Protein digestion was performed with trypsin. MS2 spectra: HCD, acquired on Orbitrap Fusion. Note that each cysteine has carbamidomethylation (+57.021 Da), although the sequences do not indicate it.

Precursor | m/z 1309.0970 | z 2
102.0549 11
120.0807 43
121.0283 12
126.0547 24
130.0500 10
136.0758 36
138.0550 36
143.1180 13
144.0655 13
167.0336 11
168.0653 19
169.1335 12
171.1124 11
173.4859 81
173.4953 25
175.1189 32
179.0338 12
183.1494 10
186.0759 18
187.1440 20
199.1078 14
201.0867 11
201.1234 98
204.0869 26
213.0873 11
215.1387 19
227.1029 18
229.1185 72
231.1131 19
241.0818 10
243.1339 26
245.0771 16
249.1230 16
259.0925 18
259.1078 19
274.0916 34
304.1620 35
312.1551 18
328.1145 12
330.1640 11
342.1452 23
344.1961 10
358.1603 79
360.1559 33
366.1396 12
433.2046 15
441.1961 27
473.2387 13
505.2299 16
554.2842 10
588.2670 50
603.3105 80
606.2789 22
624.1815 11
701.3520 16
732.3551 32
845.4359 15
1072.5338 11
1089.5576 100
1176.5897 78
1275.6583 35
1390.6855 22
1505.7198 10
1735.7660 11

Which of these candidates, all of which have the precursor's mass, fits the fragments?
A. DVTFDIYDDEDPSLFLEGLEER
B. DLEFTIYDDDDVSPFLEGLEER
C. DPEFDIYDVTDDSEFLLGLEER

B
Matched b and y ion counts: 6 for A, 16 for B and 5 for C.

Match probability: 0.99
Peak annotations: 102.05 is Imm-E | 120.08 is Imm-F | 136.08 is Imm-Y | 143.12 is internal GL-CO | 171.11 is internal GL | 175.12 is y1 | 187.14 is internal TI-CO | 201.12 is a2 | 215.14 is internal TI | 229.12 is b2 | 231.11 is internal FT-H2O | 241.08 is internal EE-H2O | 243.13 is internal LE | 249.12 is internal FT | 259.09 is internal EE | 304.16 is y2 | 330.16 is a3 | 358.16 is b3 | 433.20 is y3 | 505.23 is b4 | 588.27 is b5-H2O | 603.31 is y5 | 606.28 is b5 | 701.35 is b6-H2O | 732.36 is y6 | 845.44 is y7 | 1072.53 is y9-NH3 | 1089.56 is y9 | 1176.59 is y10 | 1275.66 is y11 | 1390.69 is y12 | 1505.72 is y13 | 1735.77 is y15